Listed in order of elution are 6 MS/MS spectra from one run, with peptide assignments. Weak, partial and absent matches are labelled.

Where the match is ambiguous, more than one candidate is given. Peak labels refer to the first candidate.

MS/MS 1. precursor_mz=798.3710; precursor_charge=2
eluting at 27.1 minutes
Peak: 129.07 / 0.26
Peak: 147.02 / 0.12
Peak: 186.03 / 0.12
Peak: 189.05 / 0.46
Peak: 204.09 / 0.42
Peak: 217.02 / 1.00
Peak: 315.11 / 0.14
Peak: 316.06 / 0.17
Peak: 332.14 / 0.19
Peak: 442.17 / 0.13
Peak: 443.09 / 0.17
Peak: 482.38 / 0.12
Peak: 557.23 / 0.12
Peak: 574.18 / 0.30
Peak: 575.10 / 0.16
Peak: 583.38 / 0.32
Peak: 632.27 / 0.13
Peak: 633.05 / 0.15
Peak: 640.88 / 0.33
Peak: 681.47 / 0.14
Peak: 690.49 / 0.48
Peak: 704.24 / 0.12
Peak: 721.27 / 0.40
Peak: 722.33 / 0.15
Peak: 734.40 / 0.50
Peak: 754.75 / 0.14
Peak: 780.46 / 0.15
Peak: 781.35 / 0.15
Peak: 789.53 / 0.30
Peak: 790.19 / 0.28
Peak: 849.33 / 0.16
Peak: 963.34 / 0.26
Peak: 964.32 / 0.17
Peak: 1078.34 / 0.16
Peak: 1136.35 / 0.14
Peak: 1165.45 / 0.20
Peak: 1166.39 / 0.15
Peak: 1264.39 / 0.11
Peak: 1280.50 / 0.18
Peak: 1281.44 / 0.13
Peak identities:
- 147.02: y1 +K
- 204.09: y2 +G
- 332.14: y3 +Q
- 574.18: y5 +NQ
- 721.27: y6 +F
- 849.33: y7 +K
- 963.34: y8 +N
- 482.38: y8++
- 1078.34: y9 +D
- 1165.45: y10 +S
- 583.38: y10++
- 1280.50: y11 +D
- 640.88: y11++
- 690.49: y12++ +V
- 754.75: y13++ +E
- 217.02: b2 +SE
- 316.06: b3 +V
- 633.05: b6 +DSD
- 1136.35: b10
- 1264.39: b11 +Q
- 129.07: y1-H2O
- 186.03: y2-H2O
- 315.11: y3-NH3
- 442.17: y4-H2O
- 443.09: y4-NH3
- 557.23: y5-NH3
- 704.24: y6-NH3
- 681.47: y12-H2O++
- 189.05: a2
- 789.53: precursor-H2O++
- 722.33: y6 13C
- 964.32: y8 13C
- 1166.39: y10 13C
- 1281.44: y11 13C
Match: SEVDSDNKFNQQGK (0.99)
Bond coverage: 13 of 13 | Measured neutral mass: 1594.727 Da | Residues the ladder does not order: none

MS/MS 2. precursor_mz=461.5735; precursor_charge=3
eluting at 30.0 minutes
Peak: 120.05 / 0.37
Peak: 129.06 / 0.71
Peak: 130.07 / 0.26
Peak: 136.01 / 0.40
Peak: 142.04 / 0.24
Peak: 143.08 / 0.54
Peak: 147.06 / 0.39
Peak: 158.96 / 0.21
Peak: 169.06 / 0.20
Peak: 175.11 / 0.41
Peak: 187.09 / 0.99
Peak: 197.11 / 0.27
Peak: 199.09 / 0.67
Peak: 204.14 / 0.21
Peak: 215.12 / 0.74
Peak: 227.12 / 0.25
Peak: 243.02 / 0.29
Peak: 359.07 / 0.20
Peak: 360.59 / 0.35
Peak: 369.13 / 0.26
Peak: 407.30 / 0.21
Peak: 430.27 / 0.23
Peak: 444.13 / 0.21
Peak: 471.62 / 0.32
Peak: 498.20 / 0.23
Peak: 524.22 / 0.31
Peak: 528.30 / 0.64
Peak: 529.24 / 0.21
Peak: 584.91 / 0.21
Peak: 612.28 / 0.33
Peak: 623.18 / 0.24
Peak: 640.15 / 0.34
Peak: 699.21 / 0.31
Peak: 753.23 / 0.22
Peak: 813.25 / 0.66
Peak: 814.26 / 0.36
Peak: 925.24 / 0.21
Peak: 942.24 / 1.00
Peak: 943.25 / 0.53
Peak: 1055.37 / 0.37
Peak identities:
- 175.11: y1 +R
- 369.13: y2 +H[Carbamidomethyl]
- 612.28: y5 +GEG
- 699.21: y6 +S
- 813.25: y7 +N
- 407.30: y7++
- 942.24: y8 +E
- 471.62: y8++
- 1055.37: y9 +I
- 528.30: y9++
- 584.91: y10++ +I
- 215.12: b2 +LT
- 197.11: b2-H2O
- 187.09: a2
- 814.26: y7 13C
- 943.25: y8 13C
Match: LTIIENSGEGH[Carbamidomethyl]R (0.35); LTIIENSGE[Carbamidomethyl]GHR (0.35); none of these (0.30)
Measured neutral mass: 1381.699 Da

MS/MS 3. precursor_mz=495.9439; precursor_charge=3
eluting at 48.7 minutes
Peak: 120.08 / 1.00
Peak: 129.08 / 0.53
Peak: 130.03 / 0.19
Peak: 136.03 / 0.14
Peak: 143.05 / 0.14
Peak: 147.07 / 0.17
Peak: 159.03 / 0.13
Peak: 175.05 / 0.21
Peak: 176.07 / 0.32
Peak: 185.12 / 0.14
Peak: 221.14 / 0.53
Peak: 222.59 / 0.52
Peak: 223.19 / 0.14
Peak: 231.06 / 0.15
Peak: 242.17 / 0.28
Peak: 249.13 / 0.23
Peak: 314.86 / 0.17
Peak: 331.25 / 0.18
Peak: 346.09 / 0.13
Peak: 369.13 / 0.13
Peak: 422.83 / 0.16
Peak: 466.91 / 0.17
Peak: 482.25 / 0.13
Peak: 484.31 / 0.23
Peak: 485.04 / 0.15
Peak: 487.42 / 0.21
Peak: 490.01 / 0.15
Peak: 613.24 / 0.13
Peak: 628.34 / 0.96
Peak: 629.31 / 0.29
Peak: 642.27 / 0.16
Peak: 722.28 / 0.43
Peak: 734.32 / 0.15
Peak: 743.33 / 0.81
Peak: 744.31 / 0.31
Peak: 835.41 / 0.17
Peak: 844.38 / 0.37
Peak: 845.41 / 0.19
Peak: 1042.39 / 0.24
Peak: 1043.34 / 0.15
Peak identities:
- 175.05: y1 +R
- 331.25: y2 +R
- 222.59: y3++ +L
- 844.38: y7
- 422.83: y7++
- 487.42: y8++ +E
- 136.03: b2++ +[Carbamidomethyl]-RG
- 642.27: b5 +LEE
- 1042.39: b9
- 613.24: y5-NH3
- 743.33: y6 or b6
- 490.01: precursor-H2O+++
- 845.41: y7 13C
- 1043.34: b9 13C
Match: [Carbamidomethyl]-RGLEETIADLRR (0.50); RGLE[Carbamidomethyl]ETIADLRR (0.15); none of these (0.35)
Measured neutral mass: 1484.810 Da

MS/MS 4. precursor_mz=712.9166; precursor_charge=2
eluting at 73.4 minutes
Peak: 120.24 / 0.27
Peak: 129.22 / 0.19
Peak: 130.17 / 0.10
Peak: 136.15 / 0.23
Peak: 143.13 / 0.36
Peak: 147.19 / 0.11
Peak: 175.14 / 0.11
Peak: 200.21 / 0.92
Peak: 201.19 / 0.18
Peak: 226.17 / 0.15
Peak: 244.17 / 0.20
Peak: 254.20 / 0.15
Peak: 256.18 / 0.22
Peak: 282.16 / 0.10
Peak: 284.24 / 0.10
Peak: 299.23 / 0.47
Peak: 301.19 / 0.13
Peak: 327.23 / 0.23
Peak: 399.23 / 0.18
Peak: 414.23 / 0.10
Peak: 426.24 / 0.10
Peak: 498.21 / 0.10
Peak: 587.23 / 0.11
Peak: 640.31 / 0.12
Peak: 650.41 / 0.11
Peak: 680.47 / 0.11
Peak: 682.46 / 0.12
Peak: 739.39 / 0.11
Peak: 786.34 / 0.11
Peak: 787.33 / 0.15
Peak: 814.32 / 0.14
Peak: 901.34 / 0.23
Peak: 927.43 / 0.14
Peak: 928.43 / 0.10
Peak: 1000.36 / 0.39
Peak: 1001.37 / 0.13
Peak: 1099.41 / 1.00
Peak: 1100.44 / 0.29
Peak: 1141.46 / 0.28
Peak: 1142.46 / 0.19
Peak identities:
- 175.14: y1 +R
- 587.23: y5
- 814.32: y7 +NI
- 927.43: y8 +L
- 1141.46: y10 +DV
- 284.24: b2 +[Carbamidomethyl]-II
- 399.23: b3 +D
- 498.21: b4 +V
- 143.13: a1
- 256.18: a2
- 928.43: y8 13C
- 1142.46: y10 13C
Match: [Carbamidomethyl]-IIDVLNIQGVQR (0.60); none of these (0.40)
Measured neutral mass: 1423.819 Da

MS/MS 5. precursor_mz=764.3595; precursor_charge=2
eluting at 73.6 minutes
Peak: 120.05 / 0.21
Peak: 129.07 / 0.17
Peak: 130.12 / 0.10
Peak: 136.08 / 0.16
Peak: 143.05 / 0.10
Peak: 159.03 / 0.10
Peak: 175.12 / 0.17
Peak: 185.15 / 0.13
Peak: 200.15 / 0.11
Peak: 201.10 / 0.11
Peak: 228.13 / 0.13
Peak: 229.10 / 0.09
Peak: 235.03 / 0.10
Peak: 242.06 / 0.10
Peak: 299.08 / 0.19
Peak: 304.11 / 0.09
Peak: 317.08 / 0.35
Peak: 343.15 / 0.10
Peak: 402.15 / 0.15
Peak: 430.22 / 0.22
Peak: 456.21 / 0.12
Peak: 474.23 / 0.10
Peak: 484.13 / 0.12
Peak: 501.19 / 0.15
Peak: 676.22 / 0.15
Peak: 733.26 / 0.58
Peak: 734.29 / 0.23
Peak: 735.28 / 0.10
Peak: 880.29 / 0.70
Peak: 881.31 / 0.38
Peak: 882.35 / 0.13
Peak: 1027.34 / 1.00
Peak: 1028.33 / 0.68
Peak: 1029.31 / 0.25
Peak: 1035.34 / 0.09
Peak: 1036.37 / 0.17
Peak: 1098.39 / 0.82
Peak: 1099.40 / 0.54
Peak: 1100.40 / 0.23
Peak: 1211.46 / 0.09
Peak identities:
- 175.12: y1 +R
- 474.23: y3 +LE[Carbamidomethyl]
- 676.22: y5 +SD
- 733.26: y6 +G
- 880.29: y7 +F
- 1027.34: y8 +F
- 1098.39: y9 +A
- 1211.46: y10 +L
- 317.08: b3 +DSN
- 430.22: b4 +L
- 501.19: b5 +A
- 343.15: y2-H2O
- 456.21: y3-H2O
- 299.08: b3-H2O
- 484.13: b5-NH3
- 1036.37: b10-H2O
- 402.15: a4
- 120.05: F immonium
- 734.29: y6 13C
- 881.31: y7 13C
- 1028.33: y8 13C
- 1099.40: y9 13C
Match: DSNLAFFGSDLE[Carbamidomethyl]R (0.60); DSNLAFFGSD[Carbamidomethyl]LER (0.10); none of these (0.30)
Measured neutral mass: 1526.704 Da

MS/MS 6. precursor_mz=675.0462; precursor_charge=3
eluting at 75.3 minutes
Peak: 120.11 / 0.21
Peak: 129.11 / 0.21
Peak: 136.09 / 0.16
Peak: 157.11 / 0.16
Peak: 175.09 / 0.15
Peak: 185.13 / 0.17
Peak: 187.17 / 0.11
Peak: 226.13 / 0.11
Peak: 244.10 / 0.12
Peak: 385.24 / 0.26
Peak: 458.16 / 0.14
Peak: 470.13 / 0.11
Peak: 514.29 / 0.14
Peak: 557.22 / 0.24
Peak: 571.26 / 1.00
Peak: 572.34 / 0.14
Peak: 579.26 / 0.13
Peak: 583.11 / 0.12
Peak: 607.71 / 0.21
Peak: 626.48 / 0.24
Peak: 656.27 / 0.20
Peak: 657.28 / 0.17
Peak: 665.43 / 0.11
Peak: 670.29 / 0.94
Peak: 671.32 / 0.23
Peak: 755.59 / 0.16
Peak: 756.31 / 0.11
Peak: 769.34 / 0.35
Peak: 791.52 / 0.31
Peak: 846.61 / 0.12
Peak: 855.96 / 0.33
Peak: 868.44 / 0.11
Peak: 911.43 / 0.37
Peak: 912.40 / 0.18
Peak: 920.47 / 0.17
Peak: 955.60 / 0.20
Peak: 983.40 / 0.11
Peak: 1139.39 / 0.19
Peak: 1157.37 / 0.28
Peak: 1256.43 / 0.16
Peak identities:
- 175.09: y1 +R
- 626.48: y11++
- 756.31: y13++ +SD[Carbamidomethyl]
- 791.52: y14++ +A
- 855.96: y15++ +E
- 571.26: y15+++
- 920.47: y16++ +Q
- 955.60: y17++ +A
- 185.13: b2 +IA
- 868.44: b16++
- 583.11: b6-NH3
- 911.43: y16-NH3++ or y16-H2O++
Match: IAQEASD[Carbamidomethyl]PLEKLQAALLR (0.65); IAQEASDPLE[Carbamidomethyl]KLQAALLR (0.05); none of these (0.30)
Measured neutral mass: 2022.117 Da

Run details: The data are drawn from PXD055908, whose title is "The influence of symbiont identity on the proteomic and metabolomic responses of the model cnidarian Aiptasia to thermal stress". The analysed material came from Exaiptasia diaphana. Experimental condition: material: host tissue fraction (symbionts removed). The digestion used trypsin. The peptide ions were fragmented by HCD; the mass spectrometer was Orbitrap Fusion Lumos. Fragment tolerance: 0.5 m/z.